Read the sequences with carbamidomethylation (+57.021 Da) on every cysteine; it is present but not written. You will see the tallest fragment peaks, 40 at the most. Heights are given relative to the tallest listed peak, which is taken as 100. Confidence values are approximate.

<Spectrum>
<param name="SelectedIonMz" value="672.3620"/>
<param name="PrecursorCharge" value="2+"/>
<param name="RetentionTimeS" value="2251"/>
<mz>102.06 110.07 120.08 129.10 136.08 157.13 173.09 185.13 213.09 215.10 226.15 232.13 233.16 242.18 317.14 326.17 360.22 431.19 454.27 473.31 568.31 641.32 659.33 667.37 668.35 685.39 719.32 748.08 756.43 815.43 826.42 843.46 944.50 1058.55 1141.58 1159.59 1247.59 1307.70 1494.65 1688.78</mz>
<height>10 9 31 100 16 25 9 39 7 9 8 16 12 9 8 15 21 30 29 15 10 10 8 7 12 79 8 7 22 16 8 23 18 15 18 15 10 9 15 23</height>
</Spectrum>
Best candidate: LATNTSAPDLKNV
Estimated confidence: very strong, 99%
Next best: nothing close
Modifications: none | Elemental formula: C57H98N16O21 | Error: +0.2 ppm | Explained intensity: 53% | Bond coverage: 8 of 12 | Protein match: Microtubule-associated protein 4 (MAP4, P27816) | Protein positions: 923-935 | Species: Homo sapiens | Measured neutral mass: 1342.709 Da | Order not fixed by the main ion series: L1-A2, S6-A7, P8-D9, N12-V13
Peaks accounted for:
y2	232.13
y3	360.22
y4	473.31
y6	685.39
y8	843.46
y9	944.50
y10	1058.55
y11	1159.59
b2	185.13
b7	659.33
y2-NH3	215.10
y6-H2O	667.37
y11-H2O	1141.58
a2	157.13
internal AT	173.09
internal PD	213.09
internal LK	242.18
internal TNT	317.14
internal PDL	326.17
internal PDLK	454.27
internal PDLKN	568.31

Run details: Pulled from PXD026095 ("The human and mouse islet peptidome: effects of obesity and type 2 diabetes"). Species listed for the study: Homo sapiens and Mus musculus. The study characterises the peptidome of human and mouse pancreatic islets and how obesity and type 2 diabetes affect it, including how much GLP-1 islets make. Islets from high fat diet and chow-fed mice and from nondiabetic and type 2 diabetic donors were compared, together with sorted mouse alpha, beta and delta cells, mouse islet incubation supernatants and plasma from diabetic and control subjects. No digest: the peptides were measured without adding a protease. For these measurements the instrument was Q Exactive.